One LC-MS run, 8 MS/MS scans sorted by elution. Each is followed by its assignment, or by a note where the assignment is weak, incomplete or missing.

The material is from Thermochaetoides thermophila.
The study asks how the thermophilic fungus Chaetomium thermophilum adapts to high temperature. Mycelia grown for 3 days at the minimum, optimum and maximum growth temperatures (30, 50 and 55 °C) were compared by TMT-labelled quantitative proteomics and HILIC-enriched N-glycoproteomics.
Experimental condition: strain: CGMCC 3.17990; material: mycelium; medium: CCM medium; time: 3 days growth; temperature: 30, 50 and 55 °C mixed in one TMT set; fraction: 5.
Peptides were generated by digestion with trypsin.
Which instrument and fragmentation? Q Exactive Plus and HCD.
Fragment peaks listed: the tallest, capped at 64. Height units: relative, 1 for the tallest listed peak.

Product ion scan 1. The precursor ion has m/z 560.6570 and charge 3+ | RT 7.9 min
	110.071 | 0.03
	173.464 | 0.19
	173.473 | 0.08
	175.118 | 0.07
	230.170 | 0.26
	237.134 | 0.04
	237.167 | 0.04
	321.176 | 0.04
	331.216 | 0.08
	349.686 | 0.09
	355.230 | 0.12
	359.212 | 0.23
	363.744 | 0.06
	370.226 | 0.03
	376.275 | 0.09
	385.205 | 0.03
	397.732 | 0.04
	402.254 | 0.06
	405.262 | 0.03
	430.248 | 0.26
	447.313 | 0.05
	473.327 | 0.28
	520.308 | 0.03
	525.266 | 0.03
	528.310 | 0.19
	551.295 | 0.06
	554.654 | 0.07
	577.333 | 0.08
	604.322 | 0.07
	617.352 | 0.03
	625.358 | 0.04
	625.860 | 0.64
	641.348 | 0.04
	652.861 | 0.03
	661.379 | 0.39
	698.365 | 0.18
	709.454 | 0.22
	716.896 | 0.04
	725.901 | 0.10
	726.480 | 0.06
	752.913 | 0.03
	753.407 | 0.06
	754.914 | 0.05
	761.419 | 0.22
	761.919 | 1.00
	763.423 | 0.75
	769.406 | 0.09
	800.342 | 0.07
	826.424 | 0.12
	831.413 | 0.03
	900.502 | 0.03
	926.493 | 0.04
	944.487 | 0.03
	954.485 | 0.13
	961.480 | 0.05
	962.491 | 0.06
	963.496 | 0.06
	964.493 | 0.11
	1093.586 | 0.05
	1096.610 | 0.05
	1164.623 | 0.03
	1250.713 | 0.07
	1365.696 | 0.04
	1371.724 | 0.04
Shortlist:
  [TMT6plex]-LFEGAERLHK[TMT6plex] plus a sodium ion in place of a proton (+21.982 Da), site not determined	low
What each peak is:
	110.071 | 0.03 = imm. H
	173.464 | 0.19 = n/a
	173.473 | 0.08 = n/a
	175.118 | 0.07 = n/a
	230.170 | 0.26 = intact tag
	237.134 | 0.04 = n/a
	237.167 | 0.04 = n/a
	321.176 | 0.04 = n/a
	331.216 | 0.08 = n/a
	349.686 | 0.09 = n/a
	355.230 | 0.12 = n/a
	359.212 | 0.23 = n/a
	363.744 | 0.06 = n/a
	370.226 | 0.03 = n/a
	376.275 | 0.09 = y1+
	385.205 | 0.03 = n/a
	397.732 | 0.04 = n/a
	402.254 | 0.06 = n/a
	405.262 | 0.03 = n/a
	430.248 | 0.26 = n/a
	447.313 | 0.05 = n/a
	473.327 | 0.28 = n/a
	520.308 | 0.03 = y7++
	525.266 | 0.03 = n/a
	528.310 | 0.19 = n/a
	551.295 | 0.06 = n/a
	554.654 | 0.07 = parent-H2O+++
	577.333 | 0.08 = n/a
	604.322 | 0.07 = n/a
	617.352 | 0.03 = n/a
	625.358 | 0.04 = n/a
	625.860 | 0.64 = n/a
	641.348 | 0.04 = b3+
	652.861 | 0.03 = b9++
	661.379 | 0.39 = n/a
	698.365 | 0.18 = b4+
	709.454 | 0.22 = n/a
	716.896 | 0.04 = n/a
	725.901 | 0.10 = n/a
	726.480 | 0.06 = n/a
	752.913 | 0.03 = n/a
	753.407 | 0.06 = n/a
	754.914 | 0.05 = n/a
	761.419 | 0.22 = n/a
	761.919 | 1.00 = n/a
	763.423 | 0.75 = n/a
	769.406 | 0.09 = b5+
	800.342 | 0.07 = n/a
	826.424 | 0.12 = n/a
	831.413 | 0.03 = n/a
	900.502 | 0.03 = n/a
	926.493 | 0.04 = n/a
	944.487 | 0.03 = n/a
	954.485 | 0.13 = n/a
	961.480 | 0.05 = n/a
	962.491 | 0.06 = n/a
	963.496 | 0.06 = n/a
	964.493 | 0.11 = n/a
	1093.586 | 0.05 = n/a
	1096.610 | 0.05 = n/a
	1164.623 | 0.03 = n/a
	1250.713 | 0.07 = n/a
	1365.696 | 0.04 = n/a
	1371.724 | 0.04 = n/a

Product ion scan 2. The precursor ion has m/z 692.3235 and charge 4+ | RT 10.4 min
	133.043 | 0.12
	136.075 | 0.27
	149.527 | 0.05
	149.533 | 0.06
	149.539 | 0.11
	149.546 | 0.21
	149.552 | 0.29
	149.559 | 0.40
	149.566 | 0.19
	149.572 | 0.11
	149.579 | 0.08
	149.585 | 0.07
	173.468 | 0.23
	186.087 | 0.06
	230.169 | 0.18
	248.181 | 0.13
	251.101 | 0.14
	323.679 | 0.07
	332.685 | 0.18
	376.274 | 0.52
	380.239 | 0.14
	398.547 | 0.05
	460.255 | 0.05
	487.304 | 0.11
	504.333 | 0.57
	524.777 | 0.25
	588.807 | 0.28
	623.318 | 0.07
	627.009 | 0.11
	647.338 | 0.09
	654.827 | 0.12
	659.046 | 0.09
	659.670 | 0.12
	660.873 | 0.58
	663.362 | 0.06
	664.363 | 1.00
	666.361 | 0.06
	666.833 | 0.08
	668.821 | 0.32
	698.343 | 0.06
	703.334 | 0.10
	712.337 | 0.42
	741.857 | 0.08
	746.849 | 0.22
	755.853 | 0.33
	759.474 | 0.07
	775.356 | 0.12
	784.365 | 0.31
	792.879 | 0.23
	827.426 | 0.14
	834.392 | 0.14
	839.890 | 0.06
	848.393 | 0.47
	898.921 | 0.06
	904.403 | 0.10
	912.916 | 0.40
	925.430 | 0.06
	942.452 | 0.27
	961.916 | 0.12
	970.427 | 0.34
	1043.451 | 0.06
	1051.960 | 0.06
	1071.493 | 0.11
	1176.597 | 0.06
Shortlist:
  [TMT6plex]-K[TMT6plex]GDC[Carbamidomethyl]EQC[Carbamidomethyl]SSGQEN[Deamidated]YC[Carbamidomethyl]QK[TMT6plex]	very high
Explained intensity: 66%
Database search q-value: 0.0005
From protein: alcohol dehydrogenase (NADP(+)) (CTHT_0000590, G0RYU3)
Residues whose order the peaks leave open: K1-D3
What each peak is:
	133.043 | 0.12 = imm. C(cam)
	136.075 | 0.27 = imm. Y
	149.527 | 0.05 = n/a
	149.533 | 0.06 = n/a
	149.539 | 0.11 = n/a
	149.546 | 0.21 = n/a
	149.552 | 0.29 = n/a
	149.559 | 0.40 = n/a
	149.566 | 0.19 = n/a
	149.572 | 0.11 = n/a
	149.579 | 0.08 = n/a
	149.585 | 0.07 = n/a
	173.468 | 0.23 = n/a
	186.087 | 0.06 = GQ internal
	230.169 | 0.18 = intact tag
	248.181 | 0.13 = n/a
	251.101 | 0.14 = n/a
	323.679 | 0.07 = n/a
	332.685 | 0.18 = y3++
	376.274 | 0.52 = y1+
	380.239 | 0.14 = b3++
	398.547 | 0.05 = n/a
	460.255 | 0.05 = b4++
	487.304 | 0.11 = y2-NH3+
	504.333 | 0.57 = y2+
	524.777 | 0.25 = b5++
	588.807 | 0.28 = b6++
	623.318 | 0.07 = n/a
	627.009 | 0.11 = n/a
	647.338 | 0.09 = y3-NH3+
	654.827 | 0.12 = n/a
	659.046 | 0.09 = n/a
	659.670 | 0.12 = n/a
	660.873 | 0.58 = n/a
	663.362 | 0.06 = n/a
	664.363 | 1.00 = y3+
	666.361 | 0.06 = n/a
	666.833 | 0.08 = n/a
	668.821 | 0.32 = b7++
	698.343 | 0.06 = n/a
	703.334 | 0.10 = b8-H2O++
	712.337 | 0.42 = b8++
	741.857 | 0.08 = n/a
	746.849 | 0.22 = b9-H2O++
	755.853 | 0.33 = b9++
	759.474 | 0.07 = b3+
	775.356 | 0.12 = b10-H2O++
	784.365 | 0.31 = b10++
	792.879 | 0.23 = n/a
	827.426 | 0.14 = y4+
	834.392 | 0.14 = n/a
	839.890 | 0.06 = n/a
	848.393 | 0.47 = b11++
	898.921 | 0.06 = n/a
	904.403 | 0.10 = b12-NH3++
	912.916 | 0.40 = b12++
	925.430 | 0.06 = y5-NH3+
	942.452 | 0.27 = y5+
	961.916 | 0.12 = b13-NH3++
	970.427 | 0.34 = b13++
	1043.451 | 0.06 = b14-NH3++
	1051.960 | 0.06 = b14++
	1071.493 | 0.11 = y6+
	1176.597 | 0.06 = b6+

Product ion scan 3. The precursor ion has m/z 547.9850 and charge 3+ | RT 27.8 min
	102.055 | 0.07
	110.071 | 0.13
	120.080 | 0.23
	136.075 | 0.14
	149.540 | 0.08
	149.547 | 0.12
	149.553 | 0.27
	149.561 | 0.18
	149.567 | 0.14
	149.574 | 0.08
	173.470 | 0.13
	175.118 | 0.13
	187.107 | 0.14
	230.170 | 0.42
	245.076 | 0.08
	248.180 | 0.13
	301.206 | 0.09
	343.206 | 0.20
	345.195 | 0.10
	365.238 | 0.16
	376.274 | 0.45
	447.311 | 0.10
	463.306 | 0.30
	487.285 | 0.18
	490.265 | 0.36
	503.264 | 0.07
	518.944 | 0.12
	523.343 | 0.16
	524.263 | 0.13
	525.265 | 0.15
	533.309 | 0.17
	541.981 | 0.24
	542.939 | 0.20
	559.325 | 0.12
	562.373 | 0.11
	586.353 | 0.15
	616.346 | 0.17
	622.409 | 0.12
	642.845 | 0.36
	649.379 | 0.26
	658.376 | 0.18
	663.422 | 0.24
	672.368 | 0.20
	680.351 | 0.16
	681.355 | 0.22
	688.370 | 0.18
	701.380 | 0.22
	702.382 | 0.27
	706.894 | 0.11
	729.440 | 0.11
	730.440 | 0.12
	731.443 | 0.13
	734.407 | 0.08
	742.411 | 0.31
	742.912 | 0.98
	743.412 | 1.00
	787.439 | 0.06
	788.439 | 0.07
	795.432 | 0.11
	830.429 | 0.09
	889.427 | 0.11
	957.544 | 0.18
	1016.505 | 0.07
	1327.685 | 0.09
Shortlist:
  [TMT6plex]-DASIILDTVSK[TMT6plex] plus a sodium ion in place of a proton (+21.982 Da), site not determined	high
From protein: aldehyde dehydrogenase (NAD(+)) (CTHT_0012800, G0S195)
What each peak is:
	102.055 | 0.07 = n/a
	110.071 | 0.13 = n/a
	120.080 | 0.23 = n/a
	136.075 | 0.14 = n/a
	149.540 | 0.08 = n/a
	149.547 | 0.12 = n/a
	149.553 | 0.27 = n/a
	149.561 | 0.18 = n/a
	149.567 | 0.14 = n/a
	149.574 | 0.08 = n/a
	173.470 | 0.13 = n/a
	175.118 | 0.13 = n/a
	187.107 | 0.14 = n/a
	230.170 | 0.42 = intact tag
	245.076 | 0.08 = n/a
	248.180 | 0.13 = n/a
	301.206 | 0.09 = n/a
	343.206 | 0.20 = n/a
	345.195 | 0.10 = b1+
	365.238 | 0.16 = n/a
	376.274 | 0.45 = y1+
	447.311 | 0.10 = n/a
	463.306 | 0.30 = y2+
	487.285 | 0.18 = n/a
	490.265 | 0.36 = n/a
	503.264 | 0.07 = b3+
	518.944 | 0.12 = n/a
	523.343 | 0.16 = n/a
	524.263 | 0.13 = n/a
	525.265 | 0.15 = n/a
	533.309 | 0.17 = n/a
	541.981 | 0.24 = parent-H2O+++
	542.939 | 0.20 = n/a
	559.325 | 0.12 = n/a
	562.373 | 0.11 = y3+
	586.353 | 0.15 = n/a
	616.346 | 0.17 = b4+
	622.409 | 0.12 = n/a
	642.845 | 0.36 = n/a
	649.379 | 0.26 = y10++
	658.376 | 0.18 = n/a
	663.422 | 0.24 = y4+
	672.368 | 0.20 = n/a
	680.351 | 0.16 = n/a
	681.355 | 0.22 = n/a
	688.370 | 0.18 = n/a
	701.380 | 0.22 = n/a
	702.382 | 0.27 = n/a
	706.894 | 0.11 = n/a
	729.440 | 0.11 = n/a
	730.440 | 0.12 = n/a
	731.443 | 0.13 = n/a
	734.407 | 0.08 = n/a
	742.411 | 0.31 = n/a
	742.912 | 0.98 = n/a
	743.412 | 1.00 = n/a
	787.439 | 0.06 = n/a
	788.439 | 0.07 = n/a
	795.432 | 0.11 = n/a
	830.429 | 0.09 = n/a
	889.427 | 0.11 = n/a
	957.544 | 0.18 = n/a
	1016.505 | 0.07 = n/a
	1327.685 | 0.09 = n/a

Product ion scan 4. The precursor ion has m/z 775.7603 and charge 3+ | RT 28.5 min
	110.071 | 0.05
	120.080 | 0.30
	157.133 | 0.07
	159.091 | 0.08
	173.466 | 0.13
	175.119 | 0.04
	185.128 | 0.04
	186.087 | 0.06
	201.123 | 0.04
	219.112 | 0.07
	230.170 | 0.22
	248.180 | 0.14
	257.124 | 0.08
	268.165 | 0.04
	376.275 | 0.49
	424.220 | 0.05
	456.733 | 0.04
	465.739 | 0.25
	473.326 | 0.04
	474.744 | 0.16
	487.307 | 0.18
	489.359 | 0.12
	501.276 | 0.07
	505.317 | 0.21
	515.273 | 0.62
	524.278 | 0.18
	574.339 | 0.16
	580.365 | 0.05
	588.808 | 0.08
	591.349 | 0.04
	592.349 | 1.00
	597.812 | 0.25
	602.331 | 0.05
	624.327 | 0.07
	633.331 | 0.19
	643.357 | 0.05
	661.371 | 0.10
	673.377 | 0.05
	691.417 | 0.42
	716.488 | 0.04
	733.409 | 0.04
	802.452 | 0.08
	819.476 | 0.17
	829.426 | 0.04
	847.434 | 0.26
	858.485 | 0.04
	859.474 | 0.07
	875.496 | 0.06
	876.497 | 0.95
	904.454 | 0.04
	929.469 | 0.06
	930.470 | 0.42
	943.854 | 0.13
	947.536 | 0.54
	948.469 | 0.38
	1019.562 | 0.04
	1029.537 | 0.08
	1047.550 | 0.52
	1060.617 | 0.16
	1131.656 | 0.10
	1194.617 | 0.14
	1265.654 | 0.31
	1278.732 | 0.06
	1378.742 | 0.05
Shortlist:
  [TMT6plex]-ASVSSN[Deamidated]ATVFAIAGQVSEK[TMT6plex]	very high
Explained intensity: 68%
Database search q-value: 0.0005
From protein: Xaa-Pro aminopeptidase (CTHT_0021370, G0S3I4)
Residues whose order the peaks leave open: A1-V3, N6-A7, T8-V9
What each peak is:
	110.071 | 0.05 = n/a
	120.080 | 0.30 = imm. F
	157.133 | 0.07 = AI-CO internal
	159.091 | 0.08 = n/a
	173.466 | 0.13 = n/a
	175.119 | 0.04 = n/a
	185.128 | 0.04 = AI internal
	186.087 | 0.06 = GQ internal
	201.123 | 0.04 = TV internal
	219.112 | 0.07 = FA internal
	230.170 | 0.22 = intact tag
	248.180 | 0.14 = n/a
	257.124 | 0.08 = AGQ internal
	268.165 | 0.04 = n/a
	376.275 | 0.49 = y1+
	424.220 | 0.05 = n/a
	456.733 | 0.04 = n/a
	465.739 | 0.25 = n/a
	473.326 | 0.04 = n/a
	474.744 | 0.16 = n/a
	487.307 | 0.18 = b3+
	489.359 | 0.12 = n/a
	501.276 | 0.07 = n/a
	505.317 | 0.21 = y2+
	515.273 | 0.62 = n/a
	524.278 | 0.18 = n/a
	574.339 | 0.16 = b4+
	580.365 | 0.05 = n/a
	588.808 | 0.08 = n/a
	591.349 | 0.04 = n/a
	592.349 | 1.00 = y3+
	597.812 | 0.25 = n/a
	602.331 | 0.05 = n/a
	624.327 | 0.07 = n/a
	633.331 | 0.19 = n/a
	643.357 | 0.05 = b5-H2O+
	661.371 | 0.10 = b5+
	673.377 | 0.05 = n/a
	691.417 | 0.42 = y4+
	716.488 | 0.04 = n/a
	733.409 | 0.04 = n/a
	802.452 | 0.08 = y5-NH3+
	819.476 | 0.17 = y5+
	829.426 | 0.04 = b7-H2O+
	847.434 | 0.26 = b7+
	858.485 | 0.04 = y6-H2O+
	859.474 | 0.07 = y6-NH3+
	875.496 | 0.06 = n/a
	876.497 | 0.95 = y6+
	904.454 | 0.04 = n/a
	929.469 | 0.06 = n/a
	930.470 | 0.42 = b8-H2O+
	943.854 | 0.13 = n/a
	947.536 | 0.54 = y7+
	948.469 | 0.38 = n/a
	1019.562 | 0.04 = a9+
	1029.537 | 0.08 = b9-H2O+
	1047.550 | 0.52 = b9+
	1060.617 | 0.16 = y8+
	1131.656 | 0.10 = y9+
	1194.617 | 0.14 = b10+
	1265.654 | 0.31 = b11+
	1278.732 | 0.06 = y10+
	1378.742 | 0.05 = b12+

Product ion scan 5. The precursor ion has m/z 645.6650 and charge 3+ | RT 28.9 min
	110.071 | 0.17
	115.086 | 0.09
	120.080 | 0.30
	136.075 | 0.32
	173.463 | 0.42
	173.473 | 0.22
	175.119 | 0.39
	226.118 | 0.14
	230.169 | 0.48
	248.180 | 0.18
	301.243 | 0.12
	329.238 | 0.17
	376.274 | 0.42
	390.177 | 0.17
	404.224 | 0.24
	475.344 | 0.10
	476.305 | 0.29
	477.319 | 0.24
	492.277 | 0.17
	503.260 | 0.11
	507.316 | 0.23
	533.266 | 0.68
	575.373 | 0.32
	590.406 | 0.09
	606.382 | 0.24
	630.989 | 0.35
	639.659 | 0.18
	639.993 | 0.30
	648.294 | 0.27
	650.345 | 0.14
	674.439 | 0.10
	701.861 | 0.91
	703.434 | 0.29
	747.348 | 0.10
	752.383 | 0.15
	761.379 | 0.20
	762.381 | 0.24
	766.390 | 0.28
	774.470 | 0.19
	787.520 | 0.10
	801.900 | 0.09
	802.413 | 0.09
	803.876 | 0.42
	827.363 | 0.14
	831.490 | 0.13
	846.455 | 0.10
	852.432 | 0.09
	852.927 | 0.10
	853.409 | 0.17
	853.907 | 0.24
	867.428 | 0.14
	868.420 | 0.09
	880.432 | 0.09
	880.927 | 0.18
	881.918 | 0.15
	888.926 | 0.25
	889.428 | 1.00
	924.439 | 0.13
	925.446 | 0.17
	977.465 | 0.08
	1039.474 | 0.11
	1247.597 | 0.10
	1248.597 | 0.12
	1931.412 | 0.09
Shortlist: not identified

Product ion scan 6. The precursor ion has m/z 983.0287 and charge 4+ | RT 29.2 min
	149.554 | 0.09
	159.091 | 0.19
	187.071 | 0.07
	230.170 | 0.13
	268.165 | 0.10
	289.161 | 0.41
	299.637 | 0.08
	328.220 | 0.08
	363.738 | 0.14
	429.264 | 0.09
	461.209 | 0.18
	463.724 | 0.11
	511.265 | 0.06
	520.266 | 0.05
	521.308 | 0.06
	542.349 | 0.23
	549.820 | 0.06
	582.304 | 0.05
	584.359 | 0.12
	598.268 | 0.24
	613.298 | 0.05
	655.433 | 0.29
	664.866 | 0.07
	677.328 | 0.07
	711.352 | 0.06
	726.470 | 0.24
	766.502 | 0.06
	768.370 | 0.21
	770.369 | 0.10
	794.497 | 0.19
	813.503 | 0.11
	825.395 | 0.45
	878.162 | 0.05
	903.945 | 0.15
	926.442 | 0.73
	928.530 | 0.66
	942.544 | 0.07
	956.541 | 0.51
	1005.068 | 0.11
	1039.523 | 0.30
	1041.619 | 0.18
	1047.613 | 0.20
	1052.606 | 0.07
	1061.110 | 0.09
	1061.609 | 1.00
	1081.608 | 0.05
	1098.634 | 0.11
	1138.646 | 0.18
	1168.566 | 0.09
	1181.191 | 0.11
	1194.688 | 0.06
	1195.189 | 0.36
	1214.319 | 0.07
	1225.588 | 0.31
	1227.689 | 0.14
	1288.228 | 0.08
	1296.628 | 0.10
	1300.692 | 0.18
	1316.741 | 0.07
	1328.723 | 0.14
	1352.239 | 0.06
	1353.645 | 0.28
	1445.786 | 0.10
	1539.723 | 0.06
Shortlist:
  [TMT6plex]-AQILASDIGETPEK[TMT6plex]PIPGLWGAGEITGGIHGDNR selected as M+1	very high
Explained intensity: 86%
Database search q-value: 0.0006
Residues whose order the peaks leave open: A1-Q2, E10-T11, P12-K14, P17-G18, G31-D32, N33-R34
What each peak is:
	149.554 | 0.09 = n/a
	159.091 | 0.19 = imm. W
	187.071 | 0.07 = GE internal
	230.170 | 0.13 = intact tag
	268.165 | 0.10 = IPG internal
	289.161 | 0.41 = y2+
	299.637 | 0.08 = y5++
	328.220 | 0.08 = n/a
	363.738 | 0.14 = n/a
	429.264 | 0.09 = b2+
	461.209 | 0.18 = y4+
	463.724 | 0.11 = y9++
	511.265 | 0.06 = y10-H2O++
	520.266 | 0.05 = y10++
	521.308 | 0.06 = n/a
	542.349 | 0.23 = b3+
	549.820 | 0.06 = n/a
	582.304 | 0.05 = PGLWGA internal
	584.359 | 0.12 = PEK[TMT6plex] internal
	598.268 | 0.24 = y5+
	613.298 | 0.05 = y12++
	655.433 | 0.29 = b4+
	664.866 | 0.07 = n/a
	677.328 | 0.07 = y14++
	711.352 | 0.06 = y6+
	726.470 | 0.24 = b5+
	766.502 | 0.06 = n/a
	768.370 | 0.21 = y7+
	770.369 | 0.10 = y15++
	794.497 | 0.19 = PEK[TMT6plex]PI internal
	813.503 | 0.11 = b6+
	825.395 | 0.45 = y8+
	878.162 | 0.05 = n/a
	903.945 | 0.15 = y18++
	926.442 | 0.73 = y9+
	928.530 | 0.66 = b7+
	942.544 | 0.07 = n/a
	956.541 | 0.51 = b14++
	1005.068 | 0.11 = b15++
	1039.523 | 0.30 = y10+
	1041.619 | 0.18 = b8+
	1047.613 | 0.20 = n/a
	1052.606 | 0.07 = b16-H2O++
	1061.110 | 0.09 = n/a
	1061.609 | 1.00 = b16++
	1081.608 | 0.05 = b9-NH3+
	1098.634 | 0.11 = b9+
	1138.646 | 0.18 = b18++
	1168.566 | 0.09 = y11+
	1181.191 | 0.11 = n/a
	1194.688 | 0.06 = n/a
	1195.189 | 0.36 = b19++
	1214.319 | 0.07 = n/a
	1225.588 | 0.31 = y12+
	1227.689 | 0.14 = n/a
	1288.228 | 0.08 = b20++
	1296.628 | 0.10 = y13+
	1300.692 | 0.18 = y23++
	1316.741 | 0.07 = b21++
	1328.723 | 0.14 = b11+
	1352.239 | 0.06 = n/a
	1353.645 | 0.28 = y14+
	1445.786 | 0.10 = n/a
	1539.723 | 0.06 = y15+

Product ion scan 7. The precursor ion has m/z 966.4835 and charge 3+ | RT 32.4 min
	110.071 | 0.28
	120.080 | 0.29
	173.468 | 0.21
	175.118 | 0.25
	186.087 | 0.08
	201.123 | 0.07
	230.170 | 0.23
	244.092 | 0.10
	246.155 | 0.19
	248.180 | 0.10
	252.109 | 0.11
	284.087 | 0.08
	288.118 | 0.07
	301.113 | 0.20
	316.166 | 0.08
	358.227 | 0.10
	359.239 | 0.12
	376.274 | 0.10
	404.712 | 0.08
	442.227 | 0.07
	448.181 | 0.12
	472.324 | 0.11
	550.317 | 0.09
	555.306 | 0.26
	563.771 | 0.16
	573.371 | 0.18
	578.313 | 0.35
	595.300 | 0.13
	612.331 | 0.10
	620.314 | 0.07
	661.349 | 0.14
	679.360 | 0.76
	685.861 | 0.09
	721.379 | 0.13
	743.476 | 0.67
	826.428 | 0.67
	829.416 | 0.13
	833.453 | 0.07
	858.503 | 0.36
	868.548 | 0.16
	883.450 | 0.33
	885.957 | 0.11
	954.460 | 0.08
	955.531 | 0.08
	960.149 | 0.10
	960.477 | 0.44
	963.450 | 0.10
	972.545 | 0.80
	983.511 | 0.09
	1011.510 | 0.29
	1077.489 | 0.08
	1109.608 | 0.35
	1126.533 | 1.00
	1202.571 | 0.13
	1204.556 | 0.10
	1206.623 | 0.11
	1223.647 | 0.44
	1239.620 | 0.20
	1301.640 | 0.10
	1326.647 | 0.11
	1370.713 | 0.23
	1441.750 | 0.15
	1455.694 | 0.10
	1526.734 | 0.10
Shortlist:
  [TMT6plex]-GAGYTFGQDISEAFNHNN[Deamidated]GLTLIAR selected as M+1	high
Explained intensity: 86%
From protein: Serine/threonine-protein phosphatase (CTHT_0034640, G0S6E6)
Residues whose order the peaks leave open: G1-A2, G3-Y4, G19-L20
What each peak is:
	110.071 | 0.28 = imm. H
	120.080 | 0.29 = imm. F
	173.468 | 0.21 = n/a
	175.118 | 0.25 = y1+
	186.087 | 0.08 = GQ internal
	201.123 | 0.07 = IS internal
	230.170 | 0.23 = intact tag
	244.092 | 0.10 = QD internal
	246.155 | 0.19 = y2+
	248.180 | 0.10 = n/a
	252.109 | 0.11 = NH internal
	284.087 | 0.08 = n/a
	288.118 | 0.07 = SEA internal
	301.113 | 0.20 = GQD internal
	316.166 | 0.08 = n/a
	358.227 | 0.10 = b2+
	359.239 | 0.12 = y3+
	376.274 | 0.10 = n/a
	404.712 | 0.08 = n/a
	442.227 | 0.07 = n/a
	448.181 | 0.12 = FGQD internal
	472.324 | 0.11 = y4+
	550.317 | 0.09 = a4+
	555.306 | 0.26 = y10++
	563.771 | 0.16 = n/a
	573.371 | 0.18 = y5+
	578.313 | 0.35 = b4+
	595.300 | 0.13 = n/a
	612.331 | 0.10 = y11++
	620.314 | 0.07 = n/a
	661.349 | 0.14 = b5-H2O+
	679.360 | 0.76 = b5+
	685.861 | 0.09 = y12++
	721.379 | 0.13 = y13++
	743.476 | 0.67 = y7+
	826.428 | 0.67 = b6+
	829.416 | 0.13 = y15++
	833.453 | 0.07 = n/a
	858.503 | 0.36 = y8+
	868.548 | 0.16 = n/a
	883.450 | 0.33 = b7+
	885.957 | 0.11 = y16++
	954.460 | 0.08 = n/a
	955.531 | 0.08 = n/a
	960.149 | 0.10 = parent-H2O+++
	960.477 | 0.44 = parent-NH3+++
	963.450 | 0.10 = n/a
	972.545 | 0.80 = y9+
	983.511 | 0.09 = a8+
	1011.510 | 0.29 = b8+
	1077.489 | 0.08 = b18++
	1109.608 | 0.35 = y10+
	1126.533 | 1.00 = b9+
	1202.571 | 0.13 = n/a
	1204.556 | 0.10 = b21-NH3++
	1206.623 | 0.11 = y11-NH3+
	1223.647 | 0.44 = y11+
	1239.620 | 0.20 = b10+
	1301.640 | 0.10 = n/a
	1326.647 | 0.11 = b11+
	1370.713 | 0.23 = y12+
	1441.750 | 0.15 = y13+
	1455.694 | 0.10 = b12+
	1526.734 | 0.10 = b13+

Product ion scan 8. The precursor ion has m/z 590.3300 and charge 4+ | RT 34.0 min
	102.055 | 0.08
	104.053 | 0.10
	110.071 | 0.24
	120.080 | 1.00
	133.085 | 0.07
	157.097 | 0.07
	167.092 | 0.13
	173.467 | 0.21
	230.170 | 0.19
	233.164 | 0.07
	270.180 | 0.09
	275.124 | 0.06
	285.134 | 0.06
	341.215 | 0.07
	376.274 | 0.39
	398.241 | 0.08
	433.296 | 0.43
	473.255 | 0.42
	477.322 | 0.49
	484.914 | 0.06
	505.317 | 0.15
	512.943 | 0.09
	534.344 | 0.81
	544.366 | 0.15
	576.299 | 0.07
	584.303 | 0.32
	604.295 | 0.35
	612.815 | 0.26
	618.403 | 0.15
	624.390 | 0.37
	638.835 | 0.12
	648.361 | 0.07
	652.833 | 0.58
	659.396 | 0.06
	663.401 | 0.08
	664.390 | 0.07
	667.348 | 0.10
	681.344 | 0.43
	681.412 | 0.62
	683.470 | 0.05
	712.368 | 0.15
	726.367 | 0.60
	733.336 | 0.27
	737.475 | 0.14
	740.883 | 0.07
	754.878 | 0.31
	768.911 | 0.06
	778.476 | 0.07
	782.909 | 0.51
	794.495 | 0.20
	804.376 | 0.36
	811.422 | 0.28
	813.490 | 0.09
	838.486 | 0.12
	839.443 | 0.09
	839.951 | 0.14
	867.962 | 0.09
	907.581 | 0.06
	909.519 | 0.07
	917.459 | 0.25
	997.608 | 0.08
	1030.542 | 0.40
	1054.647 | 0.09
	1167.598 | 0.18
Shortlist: no reliable match